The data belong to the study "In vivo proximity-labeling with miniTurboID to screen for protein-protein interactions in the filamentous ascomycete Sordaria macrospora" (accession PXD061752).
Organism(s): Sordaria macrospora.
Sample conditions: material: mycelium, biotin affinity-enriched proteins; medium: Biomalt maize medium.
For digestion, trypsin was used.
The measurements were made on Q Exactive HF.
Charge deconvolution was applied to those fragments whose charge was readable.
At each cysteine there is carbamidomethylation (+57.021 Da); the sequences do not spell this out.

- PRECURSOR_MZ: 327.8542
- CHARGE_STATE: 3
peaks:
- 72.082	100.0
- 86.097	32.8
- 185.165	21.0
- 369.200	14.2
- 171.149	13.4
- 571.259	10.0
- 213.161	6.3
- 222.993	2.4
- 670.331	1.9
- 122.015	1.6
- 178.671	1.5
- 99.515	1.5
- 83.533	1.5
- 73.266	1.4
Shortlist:
  VLVVSDHGR, confident
Theoretical neutral mass: 980.5403 Da
Share of listed intensity explained: 89%
Bonds covered: 4 of 8
Protein: Translation elongation factor IF5A C-terminal domain-containing protein (SMACR_01601, A0A8S8ZZ67)
Position in protein: 154-162
Species: Sordaria macrospora
Measured neutral mass: 980.541 Da
Order taken from the database: V1-L2, S5-D6, H7-R9
Peak identities: imm(V) (72.082), imm(L/I) (86.097), a(2) (185.165), b(2) (213.161), y(3) (369.200), y(5) (571.259), y(6) (670.331)